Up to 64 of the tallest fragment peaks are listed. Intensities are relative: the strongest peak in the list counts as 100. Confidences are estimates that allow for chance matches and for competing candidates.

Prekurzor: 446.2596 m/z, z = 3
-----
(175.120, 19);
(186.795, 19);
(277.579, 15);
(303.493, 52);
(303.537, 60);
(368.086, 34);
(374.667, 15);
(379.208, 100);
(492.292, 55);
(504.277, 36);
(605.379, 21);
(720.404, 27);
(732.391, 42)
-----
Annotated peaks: 175.120 y1+; 379.208 y3+; 492.292 y4+; 605.379 y5+; 720.404 y6+; 504.277 b4+; 732.391 b6+
Top hit: KDFLIDLIGFR
Match confidence: high
Elemental formula: C64H101N15O16; Calculated monoisotopic mass: 1335.7551 Da; Backbone bonds with an ion: 6 of 10; Source protein: 2-oxoglutarate dehydrogenase E1 component (odhA, A0ABT6TET2); Residues whose order the peaks leave open: K1-L4, G9-F10

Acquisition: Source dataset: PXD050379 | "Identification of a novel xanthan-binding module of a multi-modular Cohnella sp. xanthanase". The origin of the sample is Cohnella sp. Digestion of the proteins employed trypsin. Peptides were fragmented with HCD and the spectra were recorded on Q Exactive HF.